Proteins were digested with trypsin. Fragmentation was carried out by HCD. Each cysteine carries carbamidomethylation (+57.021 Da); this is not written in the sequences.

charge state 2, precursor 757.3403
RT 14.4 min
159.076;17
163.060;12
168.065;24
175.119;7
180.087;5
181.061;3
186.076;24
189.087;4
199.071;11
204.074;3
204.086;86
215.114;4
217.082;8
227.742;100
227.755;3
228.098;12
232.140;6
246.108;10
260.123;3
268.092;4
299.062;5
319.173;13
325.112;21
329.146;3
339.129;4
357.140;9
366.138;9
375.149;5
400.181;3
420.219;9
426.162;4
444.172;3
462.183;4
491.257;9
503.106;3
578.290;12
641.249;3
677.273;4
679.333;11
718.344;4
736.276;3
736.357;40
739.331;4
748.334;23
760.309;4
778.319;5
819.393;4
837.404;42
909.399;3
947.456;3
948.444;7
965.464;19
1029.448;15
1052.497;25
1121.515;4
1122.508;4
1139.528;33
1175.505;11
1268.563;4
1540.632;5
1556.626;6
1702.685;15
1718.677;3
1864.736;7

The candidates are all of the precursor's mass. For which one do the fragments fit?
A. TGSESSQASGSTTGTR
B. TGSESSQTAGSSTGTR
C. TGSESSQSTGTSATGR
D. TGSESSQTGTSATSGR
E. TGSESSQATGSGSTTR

Option D, TGSESSQTGTSATSGR.

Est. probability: 0.99
Peak identities: {"y1 +R": 175.119, "y2 +G": 232.140, "y3 +S": 319.173, "y4 +T": 420.219, "y5 +A": 491.257, "y6 +S": 578.290, "y7 +T": 679.333, "y8 +G": 736.357, "y9 +T": 837.404, "y10 +Q": 965.464, "y11 +S": 1052.497, "y12 +S": 1139.528, "y13 +E": 1268.563, "b2 +TG": 159.076, "b3 +S": 246.108, "b4 +E": 375.149, "b5 +S": 462.183, "b7 +SQ": 677.273, "b8 +T": 778.319, "y2-NH3": 215.114, "y8-H2O": 718.344, "y9-H2O": 819.393, "y10-H2O": 947.456, "y10-NH3": 948.444, "y12-H2O": 1121.515, "y12-NH3": 1122.508, "b3-H2O": 228.098, "b4-H2O": 357.140, "b5-H2O": 444.172, "b8-H2O": 760.309, "parent-H2O^2": 748.334, "internal TS": 189.087, "internal SE-H2O": 199.071, "internal SE": 217.082, "internal TGT": 260.123}